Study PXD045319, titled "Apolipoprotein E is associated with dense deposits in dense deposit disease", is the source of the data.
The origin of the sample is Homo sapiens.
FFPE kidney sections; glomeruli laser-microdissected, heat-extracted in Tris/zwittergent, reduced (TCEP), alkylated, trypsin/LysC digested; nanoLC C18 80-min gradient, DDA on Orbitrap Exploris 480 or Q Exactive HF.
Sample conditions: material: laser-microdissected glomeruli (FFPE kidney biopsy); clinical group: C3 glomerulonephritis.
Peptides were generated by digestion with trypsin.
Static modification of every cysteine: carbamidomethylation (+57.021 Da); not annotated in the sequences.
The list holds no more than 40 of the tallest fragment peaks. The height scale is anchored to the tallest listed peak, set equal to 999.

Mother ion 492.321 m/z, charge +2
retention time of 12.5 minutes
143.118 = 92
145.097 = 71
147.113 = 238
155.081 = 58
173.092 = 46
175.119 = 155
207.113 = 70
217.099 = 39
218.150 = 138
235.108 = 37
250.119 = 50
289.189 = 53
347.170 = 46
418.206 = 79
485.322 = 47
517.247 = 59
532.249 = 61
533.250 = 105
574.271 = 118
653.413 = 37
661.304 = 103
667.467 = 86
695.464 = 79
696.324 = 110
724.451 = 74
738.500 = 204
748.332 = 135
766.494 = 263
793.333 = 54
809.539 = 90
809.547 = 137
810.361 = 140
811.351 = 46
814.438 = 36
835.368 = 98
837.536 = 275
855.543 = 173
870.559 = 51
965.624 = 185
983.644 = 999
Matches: {"ISRKPLAAK": 0.99}
Modified residues: none
Formula: C44H82N14O11
Explained intensity: 51%
Protein: Ras suppressor protein 1 (RSU1, Q15404)
Location: 267-275
Species: Homo sapiens
Precursor neutral mass: 982.627 Da
Order taken from the database: S2-K4, P5-L6
Fragment assignments: [(147.113, "y(1)"), (218.150, "y(2)"), (289.189, "y(3)"), (485.322, "b(4)"), (667.467, "a(6)"), (695.464, "b(6)"), (738.500, "a(7)"), (766.494, "b(7)"), (809.539, "a(8)"), (837.536, "b(8)"), (870.559, "y(8)"), (983.644, "precursor")]
Probably co-isolated: FSSSGGGGGGGR, 2+, precursor 491.72. Ions: y(1) 175.119, b(2) 235.108, y(7) 517.247, y(8) 574.271, y(9) 661.304, y(10) 748.332, y(11) 835.368